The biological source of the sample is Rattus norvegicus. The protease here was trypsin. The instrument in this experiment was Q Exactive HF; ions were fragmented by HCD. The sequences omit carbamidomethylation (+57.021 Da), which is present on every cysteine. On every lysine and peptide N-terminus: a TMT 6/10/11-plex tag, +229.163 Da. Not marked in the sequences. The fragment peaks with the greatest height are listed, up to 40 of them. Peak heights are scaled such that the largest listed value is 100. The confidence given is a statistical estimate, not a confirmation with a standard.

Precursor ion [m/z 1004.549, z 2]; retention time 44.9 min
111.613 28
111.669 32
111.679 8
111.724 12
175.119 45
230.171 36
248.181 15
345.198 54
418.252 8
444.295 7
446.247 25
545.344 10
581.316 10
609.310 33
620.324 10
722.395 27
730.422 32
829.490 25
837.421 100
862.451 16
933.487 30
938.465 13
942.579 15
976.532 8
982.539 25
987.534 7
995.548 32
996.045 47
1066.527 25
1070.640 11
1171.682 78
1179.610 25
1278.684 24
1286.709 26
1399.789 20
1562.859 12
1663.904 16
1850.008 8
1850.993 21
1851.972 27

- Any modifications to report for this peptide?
  Nope.

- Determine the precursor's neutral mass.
  The neutral mass is 2007.083 Da, from (m/z − 1.00728) × 2.

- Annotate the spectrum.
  {"175.119": "y(1)", "444.295": "y(4)", "545.344": "y(5)", "730.422": "y(7)", "829.490": "y(8)", "942.579": "y(9)", "1070.640": "y(10)", "1171.682": "y(11)", "1286.709": "y(12)", "1399.789": "y(13)", "1562.859": "y(14)", "1663.904": "y(15)", "345.198": "b(1)", "446.247": "b(2)", "609.310": "b(3)", "722.395": "b(4)", "837.421": "b(5)", "938.465": "b(6)", "1066.527": "b(7)", "1179.610": "b(8)", "1278.684": "b(9)", "418.252": "a(2)", "581.316": "a(3)", "995.548": "prec-H2O^2+", "996.045": "prec-NH3^2+", "230.171": "whole tag"}

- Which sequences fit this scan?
  DTYLDTQIVGQTGVIR, probability 0.99

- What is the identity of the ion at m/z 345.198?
  It is b(1) at m/z 345.198: the first residue (D), charge 1+.

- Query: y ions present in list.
  y1, y4, y5, y7, y8, y9, y10, y11, y12, y13, y14 and y15.

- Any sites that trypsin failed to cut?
  No site was missed.

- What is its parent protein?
  Transcription elongation factor SPT5 (Supt5h, A0A8I5ZR84), residues 1065 to 1080.